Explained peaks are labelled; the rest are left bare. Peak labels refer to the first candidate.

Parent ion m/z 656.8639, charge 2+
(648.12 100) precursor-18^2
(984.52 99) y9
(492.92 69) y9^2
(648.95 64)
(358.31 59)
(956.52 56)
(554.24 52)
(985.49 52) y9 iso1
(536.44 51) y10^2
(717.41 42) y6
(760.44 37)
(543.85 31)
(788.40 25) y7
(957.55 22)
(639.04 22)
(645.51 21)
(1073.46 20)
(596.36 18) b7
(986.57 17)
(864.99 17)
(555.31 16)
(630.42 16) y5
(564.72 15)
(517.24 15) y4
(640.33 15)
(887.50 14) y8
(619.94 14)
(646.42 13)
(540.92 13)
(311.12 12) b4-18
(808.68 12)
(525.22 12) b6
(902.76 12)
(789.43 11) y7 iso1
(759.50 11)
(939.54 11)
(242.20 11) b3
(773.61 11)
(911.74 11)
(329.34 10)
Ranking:
1. AGLSPVASIDNLR, 99%
PTMs: none
Molecular formula: C56H97N17O19
Calculated monoisotopic mass: 1311.7147 Da
Explained intensity: 48%
Bond coverage: 7 of 12
Measured neutral mass: 1311.713 Da

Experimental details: The study covers Bathymodiolus thermophilus and Bathymodiolus azoricus. Sample conditions: material: gill tissue. Cleavage enzyme: trypsin. MS2 resolution: low (0.5 m/z tolerance).